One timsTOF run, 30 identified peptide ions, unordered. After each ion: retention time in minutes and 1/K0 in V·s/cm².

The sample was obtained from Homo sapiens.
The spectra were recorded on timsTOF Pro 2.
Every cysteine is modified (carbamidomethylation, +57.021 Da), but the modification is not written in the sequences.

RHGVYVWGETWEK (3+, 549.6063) RT 52.4 min; 1/K0 = 0.824
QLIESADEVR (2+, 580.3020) RT 45.0 min; 1/K0 = 0.935
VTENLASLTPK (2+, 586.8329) RT 55.2 min; 1/K0 = 0.959
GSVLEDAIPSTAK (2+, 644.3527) RT 59.8 min; 1/K0 = 0.972
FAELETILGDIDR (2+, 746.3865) RT 93.5 min; 1/K0 = 1.012
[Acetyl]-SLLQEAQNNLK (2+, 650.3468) RT 43.4 min; 1/K0 = 0.978
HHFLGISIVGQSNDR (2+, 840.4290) RT 56.5 min; 1/K0 = 1.117
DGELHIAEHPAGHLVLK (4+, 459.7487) RT 51.6 min; 1/K0 = 0.838
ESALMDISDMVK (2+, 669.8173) RT 79.4 min; 1/K0 = 0.987
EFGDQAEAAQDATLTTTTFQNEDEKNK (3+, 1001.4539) RT 62.0 min; 1/K0 = 1.141
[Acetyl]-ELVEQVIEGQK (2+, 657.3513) RT 74.4 min; 1/K0 = 1.018
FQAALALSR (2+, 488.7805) RT 56.3 min; 1/K0 = 0.843
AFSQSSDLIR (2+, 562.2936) RT 48.8 min; 1/K0 = 0.930
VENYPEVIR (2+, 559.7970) RT 49.1 min; 1/K0 = 0.906
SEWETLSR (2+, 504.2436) RT 46.3 min; 1/K0 = 0.869
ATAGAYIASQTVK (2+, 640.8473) RT 43.1 min; 1/K0 = 1.026
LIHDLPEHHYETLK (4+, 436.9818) RT 41.2 min; 1/K0 = 0.800
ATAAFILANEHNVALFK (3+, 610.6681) RT 76.9 min; 1/K0 = 0.908
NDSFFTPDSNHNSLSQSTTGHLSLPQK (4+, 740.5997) RT 63.6 min; 1/K0 = 0.986
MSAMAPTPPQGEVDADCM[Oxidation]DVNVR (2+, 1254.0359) RT 60.8 min; 1/K0 = 1.291
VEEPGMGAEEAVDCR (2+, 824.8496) RT 49.0 min; 1/K0 = 1.073
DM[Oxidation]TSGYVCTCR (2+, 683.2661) RT 51.9 min; 1/K0 = 0.982
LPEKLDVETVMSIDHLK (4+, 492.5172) RT 76.2 min; 1/K0 = 0.837
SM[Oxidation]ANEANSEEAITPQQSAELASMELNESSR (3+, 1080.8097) RT 74.3 min; 1/K0 = 1.124
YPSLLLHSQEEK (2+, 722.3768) RT 51.3 min; 1/K0 = 1.064
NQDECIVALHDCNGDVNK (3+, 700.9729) RT 46.4 min; 1/K0 = 0.922
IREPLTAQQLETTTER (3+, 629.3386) RT 53.7 min; 1/K0 = 0.869
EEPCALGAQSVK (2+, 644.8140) RT 39.8 min; 1/K0 = 0.959
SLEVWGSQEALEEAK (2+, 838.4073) RT 68.6 min; 1/K0 = 1.105
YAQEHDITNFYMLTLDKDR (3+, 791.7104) RT 72.9 min; 1/K0 = 1.046